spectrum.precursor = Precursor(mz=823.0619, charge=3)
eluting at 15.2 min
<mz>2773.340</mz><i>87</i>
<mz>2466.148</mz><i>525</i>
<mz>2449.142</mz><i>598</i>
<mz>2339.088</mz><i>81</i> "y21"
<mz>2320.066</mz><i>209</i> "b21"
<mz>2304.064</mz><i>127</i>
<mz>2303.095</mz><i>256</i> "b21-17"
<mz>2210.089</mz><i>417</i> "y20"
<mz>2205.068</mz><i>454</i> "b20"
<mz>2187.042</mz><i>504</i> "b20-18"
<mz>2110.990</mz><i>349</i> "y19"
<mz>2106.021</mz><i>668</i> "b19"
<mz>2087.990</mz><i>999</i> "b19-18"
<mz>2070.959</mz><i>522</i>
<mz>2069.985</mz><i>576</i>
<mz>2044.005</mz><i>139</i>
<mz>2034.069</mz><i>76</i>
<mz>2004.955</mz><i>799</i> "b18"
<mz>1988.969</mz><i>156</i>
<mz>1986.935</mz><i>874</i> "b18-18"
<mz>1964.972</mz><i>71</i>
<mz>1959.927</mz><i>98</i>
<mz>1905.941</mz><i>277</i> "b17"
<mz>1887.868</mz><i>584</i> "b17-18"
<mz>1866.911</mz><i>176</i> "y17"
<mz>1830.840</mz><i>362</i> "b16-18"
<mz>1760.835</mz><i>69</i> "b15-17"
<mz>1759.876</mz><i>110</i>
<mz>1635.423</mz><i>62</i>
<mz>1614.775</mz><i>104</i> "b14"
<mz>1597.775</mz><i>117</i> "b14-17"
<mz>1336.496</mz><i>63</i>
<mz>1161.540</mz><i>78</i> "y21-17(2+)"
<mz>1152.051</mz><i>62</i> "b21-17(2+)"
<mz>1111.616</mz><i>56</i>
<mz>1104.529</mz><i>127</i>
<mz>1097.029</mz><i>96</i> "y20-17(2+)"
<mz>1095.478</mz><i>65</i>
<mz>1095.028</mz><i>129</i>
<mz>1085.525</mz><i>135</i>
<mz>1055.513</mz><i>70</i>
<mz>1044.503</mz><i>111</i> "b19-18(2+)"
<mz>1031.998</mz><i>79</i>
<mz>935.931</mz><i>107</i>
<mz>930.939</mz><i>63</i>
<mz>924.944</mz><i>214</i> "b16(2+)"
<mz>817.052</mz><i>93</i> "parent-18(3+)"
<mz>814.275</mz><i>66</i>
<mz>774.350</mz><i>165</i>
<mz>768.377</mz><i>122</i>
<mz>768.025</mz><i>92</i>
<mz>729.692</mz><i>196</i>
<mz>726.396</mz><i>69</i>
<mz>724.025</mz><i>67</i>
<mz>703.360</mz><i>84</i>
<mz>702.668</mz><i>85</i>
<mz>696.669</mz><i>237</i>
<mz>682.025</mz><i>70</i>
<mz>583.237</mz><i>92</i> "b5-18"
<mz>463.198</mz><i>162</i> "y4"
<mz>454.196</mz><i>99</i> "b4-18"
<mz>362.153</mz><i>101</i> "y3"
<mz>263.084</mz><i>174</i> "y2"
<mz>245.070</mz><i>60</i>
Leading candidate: QEVDEPPQHALRVDYAGVTVDE
Estimated probability: 0.90
Mods: none
Chemical formula: C106H163N29O39
Calculated mass: 2466.1663 Da
Precursor mass error: -1.0 ppm
Intensity explained: 62%
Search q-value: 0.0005
Protein: Phosphatidylethanolamine-binding protein 1 (Pebp1, P70296)
Location: 15-36
Species: Mus musculus
Neutral mass: 2466.164 Da

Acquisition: Material from Mus musculus was analysed. Measurement was carried out with no protease digestion. Mass spectrometer used: timsTOF Pro.